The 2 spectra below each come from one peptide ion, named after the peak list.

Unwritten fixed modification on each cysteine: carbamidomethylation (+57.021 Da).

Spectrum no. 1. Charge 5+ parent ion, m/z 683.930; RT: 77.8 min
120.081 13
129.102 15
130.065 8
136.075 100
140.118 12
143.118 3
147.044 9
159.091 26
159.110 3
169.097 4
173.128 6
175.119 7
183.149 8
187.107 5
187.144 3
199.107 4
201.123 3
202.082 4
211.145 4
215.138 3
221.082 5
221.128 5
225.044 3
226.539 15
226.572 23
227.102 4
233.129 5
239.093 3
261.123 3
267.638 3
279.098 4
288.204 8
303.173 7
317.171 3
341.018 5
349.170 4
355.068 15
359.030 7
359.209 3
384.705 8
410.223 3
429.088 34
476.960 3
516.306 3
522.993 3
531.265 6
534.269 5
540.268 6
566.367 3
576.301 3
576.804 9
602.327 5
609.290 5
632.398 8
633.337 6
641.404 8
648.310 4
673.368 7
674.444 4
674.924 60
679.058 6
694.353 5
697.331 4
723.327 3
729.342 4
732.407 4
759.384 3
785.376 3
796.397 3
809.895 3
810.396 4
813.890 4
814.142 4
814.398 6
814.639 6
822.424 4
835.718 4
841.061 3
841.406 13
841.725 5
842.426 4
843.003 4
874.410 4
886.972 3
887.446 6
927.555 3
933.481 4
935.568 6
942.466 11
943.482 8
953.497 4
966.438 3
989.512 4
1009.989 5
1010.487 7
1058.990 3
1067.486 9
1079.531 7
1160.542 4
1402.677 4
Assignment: YPIEHGVVSNWDDMEKIWHHTFYNELR
Match confidence: 0.90
Peak annotations: 136.075 imm(Y), 159.091 imm(W), 120.081 imm(F), 841.406 y6, 942.466 y7, 1067.486 y16^2, 288.204 y2, 1010.487 y15^2+i, 1079.531 y8, 175.119 y1, 531.265 y8-18^2, 540.268 y8^2, 633.337 internal-PIEHGV, 233.129 a2, 694.353 y5, 534.269 internal-PIEHG, 609.290 y24^5, 1009.989 y15^2, 1402.677 y10, 822.424 y12^2, 1160.542 y17^2, 349.170 b6^2, 697.331 b6, 261.123 b2, 841.061 y19^3, 1058.990 y16-17^2, 796.397 b7

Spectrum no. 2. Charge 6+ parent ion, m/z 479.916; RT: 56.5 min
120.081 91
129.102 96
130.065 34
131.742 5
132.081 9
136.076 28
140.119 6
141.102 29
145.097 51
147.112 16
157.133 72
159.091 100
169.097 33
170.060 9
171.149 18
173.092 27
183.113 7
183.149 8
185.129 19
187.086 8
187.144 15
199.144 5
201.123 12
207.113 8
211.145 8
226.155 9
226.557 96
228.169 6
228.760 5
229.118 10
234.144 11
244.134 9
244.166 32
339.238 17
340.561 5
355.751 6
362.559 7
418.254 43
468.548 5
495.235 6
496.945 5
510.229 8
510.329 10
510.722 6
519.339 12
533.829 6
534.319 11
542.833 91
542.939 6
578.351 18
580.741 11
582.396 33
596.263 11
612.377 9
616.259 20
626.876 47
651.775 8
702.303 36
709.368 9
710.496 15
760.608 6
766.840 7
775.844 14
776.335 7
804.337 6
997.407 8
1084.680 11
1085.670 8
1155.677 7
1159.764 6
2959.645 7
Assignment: TAAYGHFGRDDPDFTWEVVKPLKPK
Match confidence: 0.90
Peak annotations: 159.091 imm(W), 129.102 y1-18, 120.081 imm(F), 145.097 a2, 702.303 b13^2, 582.396 y5, 244.166 y2, 136.076 imm(Y), 173.092 b2, 339.238 internal-KPL, 147.112 y1, 710.496 y6, 775.844 b14^2, 519.339 y9^2, 596.263 b11^2, 510.329 y9-18^2, 244.134 b3, 612.377 y10^2, 226.155 y2-18, 766.840 b14-18^2, 355.751 y6^2

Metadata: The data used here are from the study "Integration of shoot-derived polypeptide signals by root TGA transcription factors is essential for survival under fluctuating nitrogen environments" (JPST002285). Sample origin: Arabidopsis thaliana. Digestion enzyme: trypsin. Which instrument and fragmentation? Orbitrap Exploris 480 and HCD.